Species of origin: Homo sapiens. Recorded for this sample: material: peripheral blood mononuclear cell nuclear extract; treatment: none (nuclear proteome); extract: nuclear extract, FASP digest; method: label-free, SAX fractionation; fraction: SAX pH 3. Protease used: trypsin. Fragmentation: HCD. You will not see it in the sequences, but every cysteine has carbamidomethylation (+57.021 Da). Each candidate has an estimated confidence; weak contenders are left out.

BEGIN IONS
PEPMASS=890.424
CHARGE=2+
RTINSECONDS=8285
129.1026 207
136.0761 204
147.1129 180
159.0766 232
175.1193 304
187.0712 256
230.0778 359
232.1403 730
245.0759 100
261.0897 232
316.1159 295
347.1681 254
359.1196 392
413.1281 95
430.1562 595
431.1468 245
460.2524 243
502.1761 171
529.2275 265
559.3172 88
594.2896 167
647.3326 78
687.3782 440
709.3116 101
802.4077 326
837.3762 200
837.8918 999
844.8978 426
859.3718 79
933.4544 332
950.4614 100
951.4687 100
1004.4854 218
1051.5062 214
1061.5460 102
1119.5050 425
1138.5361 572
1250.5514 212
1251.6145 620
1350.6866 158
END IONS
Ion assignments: 147.11 y1 +K, 594.29 y5, 709.31 y6 +N[Deamidated], 837.38 y7 +Q, 950.46 y8 +I, 1051.51 y9 +T, 1138.54 y10 +S, 1251.61 y11 +L, 1350.69 y12 +V, 230.08 b2 +ND, 359.12 b3 +E, 430.16 b4 +A, 529.23 b5 +V, 129.10 y1-H2O, 413.13 b4-NH3, 316.12 DEA internal, 951.47 y8+i
Candidate sequences:
1) NDEAVLSTIQN[Deamidated]NFGEK (confidence 0.95)
PTMs: deamidation on N11; Monoisotopic mass: 1778.8323 Da; Cleavages seen: 11 of 15; From protein: GTPase IMAP family member 8 (GIMAP8, Q8ND71); Location: 339-354; Organism: Homo sapiens; Observed mass: 1778.833 Da; Order not shown by the fragments: N1-D2, N12-E15